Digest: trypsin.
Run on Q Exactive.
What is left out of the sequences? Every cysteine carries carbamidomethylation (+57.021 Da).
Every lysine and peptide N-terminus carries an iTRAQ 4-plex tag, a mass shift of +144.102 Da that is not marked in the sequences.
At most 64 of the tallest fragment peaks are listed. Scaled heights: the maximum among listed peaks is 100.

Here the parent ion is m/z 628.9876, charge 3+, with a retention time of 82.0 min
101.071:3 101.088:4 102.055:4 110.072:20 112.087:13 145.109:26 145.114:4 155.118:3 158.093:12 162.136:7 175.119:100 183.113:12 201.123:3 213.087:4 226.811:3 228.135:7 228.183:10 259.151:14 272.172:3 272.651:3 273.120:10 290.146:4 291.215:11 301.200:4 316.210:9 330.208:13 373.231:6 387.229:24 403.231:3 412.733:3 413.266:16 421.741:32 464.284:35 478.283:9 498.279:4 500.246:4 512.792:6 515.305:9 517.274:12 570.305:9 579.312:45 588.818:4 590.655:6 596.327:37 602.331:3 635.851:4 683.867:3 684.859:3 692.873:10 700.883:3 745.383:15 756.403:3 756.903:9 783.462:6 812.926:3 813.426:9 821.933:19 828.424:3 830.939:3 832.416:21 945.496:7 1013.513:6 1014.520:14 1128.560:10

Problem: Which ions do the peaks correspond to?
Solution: 175.119 (y_1 +R), 290.146 (y_2 +D), 403.231 (y_3 +I), 517.274 (y_4 +N), 745.383 (y_6 +DL), 832.416 (y_7 +S), 945.496 (y_8 +L), 259.151 (b_1 +N), 330.208 (b_3(2+) +QK), 387.229 (b_4(2+) +N), 158.093 (y_1-17), 273.120 (y_2-17), 500.246 (y_4-17), 1014.520 (y_9-98), 1128.560 (y_10-98), 700.883 (y_11-98(2+)), 421.741 (b_5-98(2+)), 478.283 (b_6-98(2+)), 579.312 (b_8-98(2+)), 635.851 (b_9-98(2+)), 692.873 (b_10-98(2+)), 596.327 (precursor-98(3+)), 183.113 (internal LS-18), 201.123 (internal LS), 228.135 (internal LN), 515.305 (internal QKN), 101.071 (Imm-Q), 112.087 (Imm-R-17), 145.109 (tag ion)

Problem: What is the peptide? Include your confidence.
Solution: NQKNS(ph)LSDLNIDR
Estimated confidence: very high
Alternative assignments: none found